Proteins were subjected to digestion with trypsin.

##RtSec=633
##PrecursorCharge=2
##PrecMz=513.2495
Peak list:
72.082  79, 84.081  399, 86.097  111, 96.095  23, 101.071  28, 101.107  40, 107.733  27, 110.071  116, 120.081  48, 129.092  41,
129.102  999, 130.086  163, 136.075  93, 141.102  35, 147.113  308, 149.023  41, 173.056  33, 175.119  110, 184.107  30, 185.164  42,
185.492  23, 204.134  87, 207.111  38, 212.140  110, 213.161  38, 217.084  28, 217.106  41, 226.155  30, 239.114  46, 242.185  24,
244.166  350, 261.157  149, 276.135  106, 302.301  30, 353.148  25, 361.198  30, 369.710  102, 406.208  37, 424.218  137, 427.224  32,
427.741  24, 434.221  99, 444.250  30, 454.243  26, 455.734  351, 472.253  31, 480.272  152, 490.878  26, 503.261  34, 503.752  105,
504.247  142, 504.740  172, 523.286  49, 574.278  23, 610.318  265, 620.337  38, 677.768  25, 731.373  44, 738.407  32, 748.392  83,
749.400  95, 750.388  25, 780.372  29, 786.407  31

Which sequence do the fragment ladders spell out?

Precursor: m/z 513.2495; charge: 2+; neutral mass: 1024.484 Da.

Reading from the C-terminal end, the y series starts at water plus a proton (19.018):
y1 147.113: +128.095 = K
y2 204.134: +57.021 = G
y3 261.157: +57.023 = G
y4 424.218: +163.061 = Y
y5 523.286: +99.068 = V
y6 610.318: +87.032 = S
y7 738.407: +128.089 = K
From the end of the y ladder to the whole peptide (MH+): 287.08 = a gap (residues unknown)

So far the sequence reads [287.08 Da]KSVYGGK, with masses in place of the unread parts.

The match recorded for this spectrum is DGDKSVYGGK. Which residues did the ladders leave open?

287.08: DGD, 287.075 by calculation
The peptide's calculated mass is 1024.483 Da.

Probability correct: 0.99
Peak assignments:
| m/z | ion |
|---|---|
| 147.113 | y1 |
| 204.134 | y2 |
| 261.157 | y3 |
| 424.218 | y4 |
| 523.286 | y5 |
| 610.318 | y6 |
| 738.407 | y7 |
| 369.710 | y7^2 |
| 427.224 | y8^2 |
| 455.734 | y9^2 |
| 173.056 | b2 |
| 129.102 | y1-H2O |
| 130.086 | y1-NH3 |
| 406.208 | y4-H2O |
| 361.198 | y7-NH3^2 |
| 504.247 | precursor-H2O^2 |
| 504.740 | precursor-NH3^2 |
| 72.082 | immonium V |
| 84.081 | immonium K-NH3 |
| 101.107 | immonium K |
| 136.075 | immonium Y |